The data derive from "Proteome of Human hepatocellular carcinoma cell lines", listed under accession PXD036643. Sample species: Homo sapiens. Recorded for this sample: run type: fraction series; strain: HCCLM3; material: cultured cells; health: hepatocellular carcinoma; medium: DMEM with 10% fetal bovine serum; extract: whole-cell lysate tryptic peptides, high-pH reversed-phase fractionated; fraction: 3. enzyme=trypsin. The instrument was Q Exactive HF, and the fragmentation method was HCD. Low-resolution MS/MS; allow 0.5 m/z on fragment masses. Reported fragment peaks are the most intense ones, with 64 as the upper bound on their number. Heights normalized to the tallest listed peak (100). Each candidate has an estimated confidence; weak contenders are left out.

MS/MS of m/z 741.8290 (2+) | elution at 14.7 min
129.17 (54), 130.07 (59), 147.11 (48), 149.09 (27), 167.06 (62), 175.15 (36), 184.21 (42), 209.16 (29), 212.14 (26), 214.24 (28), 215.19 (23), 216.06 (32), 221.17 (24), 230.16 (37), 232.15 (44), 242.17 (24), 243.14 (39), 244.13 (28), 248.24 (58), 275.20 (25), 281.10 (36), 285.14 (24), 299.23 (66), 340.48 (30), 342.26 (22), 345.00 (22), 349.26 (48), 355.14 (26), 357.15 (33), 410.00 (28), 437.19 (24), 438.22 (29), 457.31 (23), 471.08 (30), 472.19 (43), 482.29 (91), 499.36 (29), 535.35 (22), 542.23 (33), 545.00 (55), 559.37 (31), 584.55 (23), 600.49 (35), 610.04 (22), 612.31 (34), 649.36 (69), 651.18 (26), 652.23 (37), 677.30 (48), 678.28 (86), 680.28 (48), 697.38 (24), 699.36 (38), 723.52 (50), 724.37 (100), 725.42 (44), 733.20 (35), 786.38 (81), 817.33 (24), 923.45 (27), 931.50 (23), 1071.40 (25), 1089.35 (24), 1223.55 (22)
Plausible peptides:
#1 QMNDAHHGGWTTK (secure)
PTMs: none
Chemical formula: C62H91N21O20S
Monoisotopic mass: 1481.6470 Da
Intensity explained: 35%
Backbone bonds with an ion: 9 of 12
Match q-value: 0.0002
Protein's organism: Homo sapiens
Order not shown by the fragments: N3-A5
Explained peaks:
  129.17 y1-18
  147.11 y1
  232.15 a2
  242.17 b2-18
  243.14 b2-17
  248.24 y2
  349.26 y3
  357.15 b3-17
  472.19 b4-17
  535.35 y4
  542.23 b5-18
  612.31 y11^2
  649.36 y6
  678.28 y12^2
  697.38 b6
  733.20 precursor-18^2
  786.38 y7
  817.33 b7-17
  923.45 y8
  1223.55 y11